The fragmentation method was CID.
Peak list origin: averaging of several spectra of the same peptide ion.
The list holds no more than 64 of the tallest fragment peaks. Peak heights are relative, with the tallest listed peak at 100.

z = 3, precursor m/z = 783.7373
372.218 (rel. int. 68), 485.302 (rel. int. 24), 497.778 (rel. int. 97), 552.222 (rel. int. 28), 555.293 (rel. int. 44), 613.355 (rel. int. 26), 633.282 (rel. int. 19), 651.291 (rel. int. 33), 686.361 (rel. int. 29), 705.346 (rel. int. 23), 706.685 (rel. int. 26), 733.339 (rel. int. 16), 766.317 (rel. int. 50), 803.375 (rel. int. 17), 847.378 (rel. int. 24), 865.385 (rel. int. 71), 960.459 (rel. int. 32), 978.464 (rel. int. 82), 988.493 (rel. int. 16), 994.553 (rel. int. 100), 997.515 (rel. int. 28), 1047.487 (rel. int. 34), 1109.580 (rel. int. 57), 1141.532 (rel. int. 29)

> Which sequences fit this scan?
SSTFEVDVLYVDPNGLQIPQK (prob. 99%)

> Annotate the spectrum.
372.22: y3 | 485.30: y4 | 613.36: y5 | 994.55: y9 | 497.78: y9²⁺ | 1109.58: y10 | 555.29: y10²⁺ | 686.36: y12²⁺ | 552.22: b5 | 651.29: b6 | 766.32: b7 | 865.39: b8 | 978.46: b9 | 1141.53: b10 | 633.28: b6-H2O | 847.38: b8-H2O | 960.46: b9-H2O

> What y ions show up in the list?
y3, y4, y5, y9, y10 and y12.

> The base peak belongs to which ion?
m/z 994.553 is y9: the last 9 residues (PNGLQIPQK), charge 1+.